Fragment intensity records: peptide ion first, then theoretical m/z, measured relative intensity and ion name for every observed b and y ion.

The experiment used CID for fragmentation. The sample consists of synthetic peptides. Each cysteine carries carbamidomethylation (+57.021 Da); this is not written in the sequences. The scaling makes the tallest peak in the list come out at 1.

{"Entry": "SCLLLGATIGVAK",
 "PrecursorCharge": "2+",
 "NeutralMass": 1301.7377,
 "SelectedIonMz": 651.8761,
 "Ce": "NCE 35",
 "productMz": [218.15,248.07,317.22,361.15,374.24,474.24,487.32,528.34,587.32,588.37,608.36,644.34,659.41,715.38,716.43,816.43,829.51,929.51,942.60,986.53,1055.68,1085.60,1156.64],
 "RelativeIntensity": [0.050,0.050,0.110,0.160,0.110,0.210,0.080,0.010,0.440,0.230,0.010,0.020,0.130,0.100,1.000,0.050,0.450,0.040,0.200,0.130,0.130,0.110,0.030],
 "assignment": ["y2","b2","y3","b3","y4","b4","y5","y11²⁺","b5","y6","y12²⁺","b6","y7","b7","y8","b8","y9","b9","y10","b10","y11","b11","b12"]}

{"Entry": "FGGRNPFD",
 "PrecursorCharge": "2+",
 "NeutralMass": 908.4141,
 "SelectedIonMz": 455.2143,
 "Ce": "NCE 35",
 "productMz": [134.04,205.10,262.12,281.11,315.16,353.17,378.17,381.68,388.70,418.22,492.21,532.26,629.32,648.31,705.33,762.35,776.38],
 "RelativeIntensity": [0.010,0.060,0.010,0.030,0.080,0.020,0.150,0.110,1.000,0.060,0.030,0.220,0.080,0.020,0.150,0.110,0.050],
 "assignment": ["y1","b2","b3","y2","b6²⁺","y6²⁺","y3","y7²⁺","b7²⁺","b4","y4","b5","b6","y5","y6","y7","b7"]}

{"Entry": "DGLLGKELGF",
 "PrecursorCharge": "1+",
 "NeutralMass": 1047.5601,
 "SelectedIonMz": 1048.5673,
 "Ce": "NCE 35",
 "productMz": [399.22,456.25,584.34,593.33,650.35,713.38,763.43,826.47,876.52,883.49,933.54],
 "RelativeIntensity": [0.070,0.080,0.140,0.080,0.250,0.490,0.180,0.880,0.080,0.620,1.000],
 "assignment": ["b4","b5","b6","y5","y6","b7","y7","b8","y8","b9","y9"]}